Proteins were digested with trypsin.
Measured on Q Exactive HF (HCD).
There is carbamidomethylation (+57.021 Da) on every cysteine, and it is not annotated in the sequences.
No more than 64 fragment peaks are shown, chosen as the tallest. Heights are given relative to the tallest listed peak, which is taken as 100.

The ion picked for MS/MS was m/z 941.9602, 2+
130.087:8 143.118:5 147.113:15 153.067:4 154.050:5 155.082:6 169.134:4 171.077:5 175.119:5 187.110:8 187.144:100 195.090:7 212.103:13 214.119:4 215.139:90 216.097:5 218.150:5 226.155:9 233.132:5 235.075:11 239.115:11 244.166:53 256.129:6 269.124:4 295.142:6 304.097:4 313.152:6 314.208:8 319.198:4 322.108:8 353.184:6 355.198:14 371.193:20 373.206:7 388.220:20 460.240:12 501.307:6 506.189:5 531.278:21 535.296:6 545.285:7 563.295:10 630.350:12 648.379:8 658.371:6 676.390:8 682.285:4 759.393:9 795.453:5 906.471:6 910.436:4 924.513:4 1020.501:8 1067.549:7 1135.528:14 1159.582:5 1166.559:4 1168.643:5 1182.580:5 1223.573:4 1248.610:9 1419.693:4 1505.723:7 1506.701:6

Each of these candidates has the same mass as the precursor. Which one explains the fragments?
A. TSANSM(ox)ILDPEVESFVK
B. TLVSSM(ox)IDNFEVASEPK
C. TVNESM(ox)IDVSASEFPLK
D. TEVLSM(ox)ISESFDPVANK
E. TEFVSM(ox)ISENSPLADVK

Answer: B
In terms of matched b and y ions, the counts are 1 for A, 12 for B, 1 for C, 1 for D and 2 for E.

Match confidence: 99%
Explained peaks:
y1-NH3: 130.087
y1: 147.113
int(VS): 187.110
a2: 187.144
b2: 215.139
y2-H2O: 226.155
int(SM(ox)): 235.075
y2: 244.166
int(SSM(ox)-H2O): 304.097
b3: 314.208
int(SSM(ox)): 322.108
y3-H2O: 355.198
y3: 373.206
y4: 460.240
int(DNFE): 506.189
y5: 531.278
y6: 630.350
y7: 759.393
y9: 1020.501
y10: 1135.528
y11: 1248.610
y14-CH4SO: 1505.723